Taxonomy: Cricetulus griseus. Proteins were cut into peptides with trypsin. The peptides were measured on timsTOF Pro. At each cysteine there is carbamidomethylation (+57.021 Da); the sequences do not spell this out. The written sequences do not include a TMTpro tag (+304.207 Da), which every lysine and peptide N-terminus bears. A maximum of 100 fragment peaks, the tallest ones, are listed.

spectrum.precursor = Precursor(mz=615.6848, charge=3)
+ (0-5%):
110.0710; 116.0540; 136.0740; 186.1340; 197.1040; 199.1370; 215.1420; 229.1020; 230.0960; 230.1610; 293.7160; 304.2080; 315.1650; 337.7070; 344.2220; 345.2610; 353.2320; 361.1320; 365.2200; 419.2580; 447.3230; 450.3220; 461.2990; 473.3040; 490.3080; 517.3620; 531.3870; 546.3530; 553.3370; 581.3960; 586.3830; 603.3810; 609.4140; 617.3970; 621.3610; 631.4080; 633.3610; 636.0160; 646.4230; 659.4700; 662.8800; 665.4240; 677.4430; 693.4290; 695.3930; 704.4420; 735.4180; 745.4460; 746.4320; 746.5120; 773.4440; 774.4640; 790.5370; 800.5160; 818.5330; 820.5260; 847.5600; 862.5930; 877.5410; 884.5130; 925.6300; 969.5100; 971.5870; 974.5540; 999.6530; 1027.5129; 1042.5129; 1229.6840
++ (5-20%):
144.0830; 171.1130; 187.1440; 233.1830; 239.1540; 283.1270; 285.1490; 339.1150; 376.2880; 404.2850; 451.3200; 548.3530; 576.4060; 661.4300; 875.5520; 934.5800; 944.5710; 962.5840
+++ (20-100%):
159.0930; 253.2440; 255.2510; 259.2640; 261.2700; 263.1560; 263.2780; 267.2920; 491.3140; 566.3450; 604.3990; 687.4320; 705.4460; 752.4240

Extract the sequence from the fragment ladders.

For precursor m/z 615.6848 and charge 3+: neutral mass 1844.033 Da.

The y ladder begins at 19.018 (water plus a proton) and is read from the C-terminus:
y1 451.3200: +432.3022 = K(+304.21)
y2 566.3450: +115.0250 = D
y3 752.4240: +186.0790 = W
y? 1027.5129: +275.0889 = a gap that may be M(+15.99) + Q (this step gives no order)
From the last y ion to the intact peptide (MH+): 817.53 = residues left unassigned

b series, N-terminal end first, starting from the mass of a proton (1.007):
b1 404.2850: +403.2777 = V with the terminal +304.21
b2 491.3140: +87.0290 = S
b3 604.3990: +113.0850 = L/I
b4 705.4460: +101.0470 = T
b5 818.5330: +113.0870 = L/I
b6 875.5520: +57.0190 = G
b7 962.5840: +87.0320 = S

Joining the ladders at b 962.5840 and y 752.4240: 131.04 = M

We match the spectrum to VSLTLGSMWDK, calculated mass 1844.036 Da. These steps cannot tell L from I.

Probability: 0.99
What each peak is: 159.0930 [imm. W], 376.2880 [a1], 404.2850 [b1], 451.3200 [y1], 473.3040 [b2-H2O], 491.3140 [b2], 566.3450 [y2], 576.4060 [a3], 586.3830 [b3-H2O], 604.3990 [b3], 687.4320 [b4-H2O], 705.4460 [b4], 752.4240 [y3], 790.5370 [a5], 800.5160 [b5-H2O], 818.5330 [b5], 847.5600 [a6], 875.5520 [b6], 944.5710 [b7-H2O], 962.5840 [b7], 1027.5129 [y6]